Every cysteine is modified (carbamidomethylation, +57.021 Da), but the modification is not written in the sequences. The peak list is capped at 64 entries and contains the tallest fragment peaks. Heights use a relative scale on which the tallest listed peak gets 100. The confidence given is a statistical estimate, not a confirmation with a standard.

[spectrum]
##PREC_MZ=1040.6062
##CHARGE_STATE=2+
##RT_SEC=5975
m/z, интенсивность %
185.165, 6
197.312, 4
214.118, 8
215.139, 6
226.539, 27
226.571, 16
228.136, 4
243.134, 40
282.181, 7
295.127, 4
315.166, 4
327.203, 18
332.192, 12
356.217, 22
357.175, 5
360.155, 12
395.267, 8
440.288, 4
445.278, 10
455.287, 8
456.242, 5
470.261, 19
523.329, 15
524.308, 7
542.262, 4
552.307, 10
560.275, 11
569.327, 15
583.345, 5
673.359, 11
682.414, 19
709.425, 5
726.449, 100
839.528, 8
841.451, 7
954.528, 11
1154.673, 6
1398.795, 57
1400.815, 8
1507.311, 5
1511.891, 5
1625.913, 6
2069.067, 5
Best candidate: LEIVNLPFDSLIPALLQGK (confidence 99%)
Chemical formula: C98H162N22O27
Explained intensity: 72%
Cleavages seen: 10 of 18
Residues the ladder does not order: L1-E2, P7-F8, D9-L11, P13-L15, Q17-K19
Peak annotations:
332.192  y3
445.278  y4
726.449  y7
839.528  y8
1154.673  y11
1398.795  y13
1511.891  y14
1625.913  y15
243.134  b2
356.217  b3
455.287  b4
569.327  b5
682.414  b6
315.166  y3-NH3
709.425  y7-NH3
552.307  b5-NH3
215.139  a2
214.118  internal VN
282.181  internal IPA
327.203  internal IVN
360.155  internal PFD
395.267  internal LIPA
440.288  internal IVNL
456.242  internal EIVN
673.359  internal PFDSLI

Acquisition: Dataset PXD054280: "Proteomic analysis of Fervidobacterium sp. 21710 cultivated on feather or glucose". Proteins extracted by bead-beating, short SDS-PAGE migration, single band excised, cysteines alkylated, trypsin digestion; peptides analysed on Orbitrap Exploris 480 in data-dependent mode; spectral counting. Sample details: organism: Fervidobacterium sp; strain: DSM 21710; genome: CP126500. The proteins underwent trypsin digestion. Acquisition instrument: Orbitrap Exploris 480.